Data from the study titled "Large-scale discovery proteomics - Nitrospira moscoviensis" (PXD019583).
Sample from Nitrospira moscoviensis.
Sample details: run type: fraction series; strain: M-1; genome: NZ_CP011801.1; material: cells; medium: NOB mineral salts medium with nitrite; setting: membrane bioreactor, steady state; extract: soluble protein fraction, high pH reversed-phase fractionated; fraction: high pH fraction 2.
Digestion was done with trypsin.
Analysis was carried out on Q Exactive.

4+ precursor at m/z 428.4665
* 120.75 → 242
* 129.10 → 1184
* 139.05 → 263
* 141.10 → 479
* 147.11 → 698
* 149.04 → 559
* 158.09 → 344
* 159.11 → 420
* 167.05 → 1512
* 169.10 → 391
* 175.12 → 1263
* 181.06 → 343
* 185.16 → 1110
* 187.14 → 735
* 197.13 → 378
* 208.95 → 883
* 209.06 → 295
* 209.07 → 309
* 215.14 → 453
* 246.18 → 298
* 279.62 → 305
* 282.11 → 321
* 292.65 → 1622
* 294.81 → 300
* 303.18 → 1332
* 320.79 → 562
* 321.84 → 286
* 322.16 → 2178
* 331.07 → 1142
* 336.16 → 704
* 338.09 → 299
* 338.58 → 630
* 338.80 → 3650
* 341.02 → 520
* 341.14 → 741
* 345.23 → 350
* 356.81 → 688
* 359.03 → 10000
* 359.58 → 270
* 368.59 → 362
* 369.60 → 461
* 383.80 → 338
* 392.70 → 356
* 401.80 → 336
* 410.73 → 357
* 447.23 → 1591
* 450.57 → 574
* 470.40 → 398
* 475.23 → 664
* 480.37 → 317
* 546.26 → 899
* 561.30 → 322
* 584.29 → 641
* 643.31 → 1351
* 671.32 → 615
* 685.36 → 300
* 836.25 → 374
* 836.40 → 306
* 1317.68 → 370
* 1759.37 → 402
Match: ENTERPVTISHGTNR
Match probability: 90%
Elemental formula: C69H115N25O26
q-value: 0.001
Protein's organism: Nitrospira moscoviensis
Measured neutral mass: 1709.837 Da
Marked peaks:
158.09	y1-NH3
175.12	y1
292.65	y5++
336.16	y6++
392.70	y7++
447.23	y4
584.29	y5
671.32	y6